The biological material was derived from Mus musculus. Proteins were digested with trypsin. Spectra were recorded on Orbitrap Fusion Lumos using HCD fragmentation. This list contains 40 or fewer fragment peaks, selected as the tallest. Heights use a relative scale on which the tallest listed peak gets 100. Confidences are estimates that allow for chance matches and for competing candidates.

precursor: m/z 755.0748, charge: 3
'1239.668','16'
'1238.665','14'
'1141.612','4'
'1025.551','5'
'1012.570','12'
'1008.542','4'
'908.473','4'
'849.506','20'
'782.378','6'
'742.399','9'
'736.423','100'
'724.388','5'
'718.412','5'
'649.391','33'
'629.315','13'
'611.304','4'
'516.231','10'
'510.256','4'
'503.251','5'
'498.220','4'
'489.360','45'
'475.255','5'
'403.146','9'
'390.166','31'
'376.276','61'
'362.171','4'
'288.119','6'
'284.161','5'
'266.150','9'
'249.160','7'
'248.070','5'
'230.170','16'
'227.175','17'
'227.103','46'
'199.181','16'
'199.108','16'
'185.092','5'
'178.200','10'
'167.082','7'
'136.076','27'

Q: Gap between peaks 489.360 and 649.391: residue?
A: A difference of 160.031 is observed; it matches cysteine (C) with carbamidomethylation, residue mass 160.031.

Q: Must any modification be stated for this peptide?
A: Yes. Reportable: carbamidomethylation on C16 and a TMT 6/10/11-plex tag on K18.

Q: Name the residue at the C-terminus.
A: It is lysine (K).

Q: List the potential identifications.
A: ILIDTGEPSVPEYISC[Carbamidomethyl]LK[TMT6plex] 99%

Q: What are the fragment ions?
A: 736.423 = y(4) | 376.276 = y(1) | 227.103 = internal EP | 489.360 = y(2) | 649.391 = y(3) | 390.166 = internal PEY | 136.076 = immonium Y | 849.506 = y(5) | 227.175 = b(2) | 199.181 = a(2) | 199.108 = internal EP-CO | 1239.668 = y(8) M+1 | 230.170 = intact tag | 1238.665 = y(8) | 1012.570 = y(6) | 742.399 = b(7) | 266.150 = internal PSV-H2O | 403.146 = internal DTGE | 167.082 = internal PS-H2O | 288.119 = internal TGE | 248.070 = internal SC[Carbamidomethyl] | 718.412 = y(4)-H2O | 185.092 = internal PS | 503.251 = internal PEYI | 1025.551 = b(10) | 284.161 = internal PSV | 724.388 = b(7)-H2O | 908.473 = b(9)-H2O | 510.256 = internal PSVPE | 1141.612 = y(7)

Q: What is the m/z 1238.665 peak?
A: m/z 1238.665: y(8), the last 8 residues (PEYISCLK), charge 1+.